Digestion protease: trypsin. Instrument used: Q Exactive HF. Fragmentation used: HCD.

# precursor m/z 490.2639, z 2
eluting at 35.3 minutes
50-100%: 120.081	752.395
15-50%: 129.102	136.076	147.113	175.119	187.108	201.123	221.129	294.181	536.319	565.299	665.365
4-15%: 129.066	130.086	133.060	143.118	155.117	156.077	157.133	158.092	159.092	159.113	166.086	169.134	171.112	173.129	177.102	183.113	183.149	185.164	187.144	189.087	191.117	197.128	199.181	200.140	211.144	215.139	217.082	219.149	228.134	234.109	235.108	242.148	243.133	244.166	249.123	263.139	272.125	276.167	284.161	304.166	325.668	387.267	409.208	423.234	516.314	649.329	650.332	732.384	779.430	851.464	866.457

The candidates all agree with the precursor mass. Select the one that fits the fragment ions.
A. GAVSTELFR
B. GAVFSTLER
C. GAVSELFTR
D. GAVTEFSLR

GAVSELFTR, labeled C. Looking at matched b and y ions, we get 6 for A, 6 for B, 9 for C and 5 for D.

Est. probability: 0.99
Marked peaks:
175.12 y1 +R
276.17 y2 +T
423.23 y3 +F
536.32 y4 +L
665.37 y5 +E
752.40 y6 +S
851.46 y7 +V
129.07 b2 +GA
228.13 b3 +V
158.09 y1-NH3
200.14 a3
120.08 imm(F)